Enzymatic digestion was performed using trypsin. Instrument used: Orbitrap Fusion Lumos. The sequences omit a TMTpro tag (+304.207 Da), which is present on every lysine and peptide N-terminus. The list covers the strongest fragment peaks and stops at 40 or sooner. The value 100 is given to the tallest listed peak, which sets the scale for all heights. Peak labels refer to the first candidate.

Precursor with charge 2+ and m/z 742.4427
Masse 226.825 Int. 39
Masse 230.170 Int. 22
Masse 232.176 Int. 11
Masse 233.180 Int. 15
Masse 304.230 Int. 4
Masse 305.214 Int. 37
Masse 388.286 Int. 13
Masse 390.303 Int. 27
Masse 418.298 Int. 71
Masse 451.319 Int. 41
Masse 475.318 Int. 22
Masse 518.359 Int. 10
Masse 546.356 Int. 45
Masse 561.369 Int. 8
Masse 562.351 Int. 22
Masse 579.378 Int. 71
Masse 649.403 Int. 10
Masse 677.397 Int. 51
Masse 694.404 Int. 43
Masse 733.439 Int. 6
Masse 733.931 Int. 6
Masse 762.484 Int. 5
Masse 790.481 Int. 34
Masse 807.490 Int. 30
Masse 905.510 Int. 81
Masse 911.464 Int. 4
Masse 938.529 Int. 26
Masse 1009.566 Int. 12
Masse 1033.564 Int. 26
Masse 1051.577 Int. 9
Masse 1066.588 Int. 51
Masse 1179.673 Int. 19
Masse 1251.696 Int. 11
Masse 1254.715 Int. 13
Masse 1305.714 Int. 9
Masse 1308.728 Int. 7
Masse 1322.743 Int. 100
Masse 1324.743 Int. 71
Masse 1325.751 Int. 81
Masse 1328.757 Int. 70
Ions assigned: y1 +K = 451.32; y2 +Q = 579.38; y3 +D = 694.40; y4 +L = 807.49; y5 +M = 938.53; y6 +A = 1009.57; y7 +G = 1066.59; b1 +L = 418.30; b2 +G = 475.32; b3 +A = 546.36; b4 +M = 677.40; b5 +L = 790.48; b6 +D = 905.51; b7 +Q = 1033.56; y2-H2O = 561.37; y2-NH3 = 562.35; a1 = 390.30; a3 = 518.36; a4 = 649.40; a5 = 762.48; p-H2O(2+) = 733.44; p-NH3(2+) = 733.93; tag ion = 305.21
Matches:
- LGAMLDQK (high)
Molecular formula: C53[13C]14H116N12[15N]4O18S
Calculated mass: 1482.8725 Da
Error: -1.1 ppm
Explained intensity: 60%
Residues the ladder does not order: none